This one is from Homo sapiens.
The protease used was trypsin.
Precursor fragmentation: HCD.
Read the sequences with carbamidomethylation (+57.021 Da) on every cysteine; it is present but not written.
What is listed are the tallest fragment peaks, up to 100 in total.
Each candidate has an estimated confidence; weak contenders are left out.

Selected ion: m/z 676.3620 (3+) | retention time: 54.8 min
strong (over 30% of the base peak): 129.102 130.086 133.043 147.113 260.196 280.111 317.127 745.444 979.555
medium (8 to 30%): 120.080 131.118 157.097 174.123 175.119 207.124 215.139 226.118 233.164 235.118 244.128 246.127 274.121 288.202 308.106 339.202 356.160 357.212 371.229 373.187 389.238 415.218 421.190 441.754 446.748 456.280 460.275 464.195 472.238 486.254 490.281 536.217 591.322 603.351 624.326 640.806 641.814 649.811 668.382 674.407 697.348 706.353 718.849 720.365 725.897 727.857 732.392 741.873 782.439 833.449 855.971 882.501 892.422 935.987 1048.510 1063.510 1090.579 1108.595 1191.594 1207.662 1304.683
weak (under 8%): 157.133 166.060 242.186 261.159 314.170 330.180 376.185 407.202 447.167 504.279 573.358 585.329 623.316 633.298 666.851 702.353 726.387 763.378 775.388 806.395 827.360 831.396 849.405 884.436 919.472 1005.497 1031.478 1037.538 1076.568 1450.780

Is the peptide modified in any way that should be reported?
Yes, this peptide has carbamylation on the N-terminus.

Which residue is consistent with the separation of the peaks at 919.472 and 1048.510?
The spacing comes out at 129.038. That corresponds to glutamate (E), residue mass 129.043.

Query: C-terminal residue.
Lysine [K].

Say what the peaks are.
147.113 y1 +K | 260.196 y2 +I | 389.238 y3 +E | 460.275 y4 +A | 573.358 y5 +I | 674.407 y6 +T | 745.444 y7 +A | 882.501 y8 +H | 441.754 y8^2+ | 979.555 y9 +P | 490.281 y9^2+ | 1108.595 y10 +E | 1207.662 y11 +V | 668.382 y12^2+ +K | 1450.780 y13 +D | 725.897 y13^2+ | 782.439 y14^2+ +L | 855.971 y15^2+ +F | 935.987 y16^2+ +C | 624.326 y16^3+ | 157.097 b1 +(carb)-L | 317.127 b2 +C | 464.195 b3 +F | 919.472 b7 | 1048.510 b8 +E | 641.814 b10^2+ +PH | 727.857 b12^2+ +AT | 884.436 b15^2+ +IAE | 130.086 y1-NH3 | 242.186 y2-H2O | 371.229 y3-H2O | 1090.579 y10-H2O | 1031.478 b8-NH3 | 633.298 b10-NH3^2+ | 718.849 b12-H2O^2+ | 775.388 b13-H2O^2+ | 129.102 a1 | 207.124 int PH-CO | 215.139 int TI | 233.164 int FL-CO | 235.118 int PH | 244.128 int DK | 261.159 int FL | 280.111 int CF-CO | 308.106 int CF | 314.170 int IAE | 357.212 int LDK | 376.185 int FLD | 407.202 int PHAT | 415.218 int TIAE | 421.190 int CFL | 456.280 int LDKV | 472.238 int DKVE | 504.279 int FLDK | 536.217 int CFLD | 591.322 int PHATIA | 120.080 imm. F | 133.043 imm. C(cam)

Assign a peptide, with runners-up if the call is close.
(carb)-LCFLDKVEPHATIAEIK [firm, 99%]